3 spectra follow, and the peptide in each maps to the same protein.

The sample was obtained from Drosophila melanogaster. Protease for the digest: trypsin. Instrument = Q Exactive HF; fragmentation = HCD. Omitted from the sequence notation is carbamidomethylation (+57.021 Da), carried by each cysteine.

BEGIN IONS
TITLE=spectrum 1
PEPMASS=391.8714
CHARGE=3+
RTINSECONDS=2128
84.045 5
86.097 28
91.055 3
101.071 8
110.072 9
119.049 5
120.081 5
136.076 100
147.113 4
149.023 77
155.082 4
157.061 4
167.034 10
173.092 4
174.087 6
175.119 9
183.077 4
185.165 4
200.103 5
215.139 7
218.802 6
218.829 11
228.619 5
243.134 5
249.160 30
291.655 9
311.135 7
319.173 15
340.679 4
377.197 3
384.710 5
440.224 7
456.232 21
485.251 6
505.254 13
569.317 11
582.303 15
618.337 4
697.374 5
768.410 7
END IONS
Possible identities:
- YLEAQIHGSR (firm)
Explained peaks: 136.076 [imm(Y)], 249.160 [a2], 86.097 [imm(L/I)], 456.232 [y4], 319.173 [y3], 569.317 [y5], 175.119 [y1], 110.072 [imm(H)], 101.071 [imm(Q)], 440.224 [y8-H2O++], 768.410 [y7], 215.139 [internal LE-CO], 84.045 [imm(E-H2O)], 228.619 [y4++], 384.710 [y7++], 697.374 [y6], 200.103 [internal AQ], 243.134 [internal LE], 340.679 [y6-NH3++]

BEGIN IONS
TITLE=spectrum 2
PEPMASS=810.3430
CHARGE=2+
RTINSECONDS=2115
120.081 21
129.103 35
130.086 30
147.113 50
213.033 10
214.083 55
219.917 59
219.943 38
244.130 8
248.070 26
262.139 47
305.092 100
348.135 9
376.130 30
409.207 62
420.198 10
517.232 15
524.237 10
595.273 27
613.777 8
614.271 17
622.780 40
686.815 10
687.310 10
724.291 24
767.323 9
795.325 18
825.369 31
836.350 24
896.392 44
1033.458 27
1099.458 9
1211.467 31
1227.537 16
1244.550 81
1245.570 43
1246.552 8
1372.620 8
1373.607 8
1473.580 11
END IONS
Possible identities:
- SCGAPNHATEADFDK (firm)
Explained peaks: 305.092 [b3], 1244.550 [y11], 409.207 [y3], 147.113 [y1], 262.139 [y2], 896.392 [y8], 622.780 [y11++], 129.103 [y1-H2O], 1211.467 [b12], 825.369 [y7], 376.130 [b4], 130.086 [y1-NH3], 595.273 [y5], 1033.458 [y9], 248.070 [b2], 724.291 [b7], 120.081 [imm(F)], 795.325 [b8], 614.271 [y11-NH3++], 1227.537 [y11-NH3], 517.232 [y9++], 1473.580 [b14], 524.237 [y4], 686.815 [y13++], 420.198 [internal APNH], 767.323 [a8], 348.135 [a4], 1372.620 [y13], 613.777 [y11-H2O++], 244.130 [y2-H2O]

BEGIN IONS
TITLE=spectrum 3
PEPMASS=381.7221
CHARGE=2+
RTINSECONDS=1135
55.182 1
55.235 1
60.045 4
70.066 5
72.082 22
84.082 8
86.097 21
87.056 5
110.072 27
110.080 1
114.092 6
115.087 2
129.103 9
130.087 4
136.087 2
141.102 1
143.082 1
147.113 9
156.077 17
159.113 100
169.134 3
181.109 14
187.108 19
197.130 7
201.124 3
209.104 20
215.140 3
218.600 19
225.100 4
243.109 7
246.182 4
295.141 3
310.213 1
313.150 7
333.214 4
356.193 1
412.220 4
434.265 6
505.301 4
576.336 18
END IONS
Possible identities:
- SVAATSVK (firm)
Explained peaks: 159.113 [a2], 72.082 [imm(V)], 187.108 [b2], 576.336 [y6], 147.113 [y1], 129.103 [y1-H2O], 84.082 [imm(K-NH3)], 434.265 [y4], 412.220 [b5-H2O], 130.087 [y1-NH3], 333.214 [y3], 60.045 [a1], 246.182 [y2], 505.301 [y5], 115.087 [internal AA-CO], 143.082 [internal AA]

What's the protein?
Cytokine-like nuclear factor N-PAC (Ndf, Q8T079).

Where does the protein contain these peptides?
SCGAPNHATEADFDK (119-133), SVAATSVK (202-209), YLEAQIHGSR (431-440).

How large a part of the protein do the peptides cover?
33 of 602 amino acid residues (5%).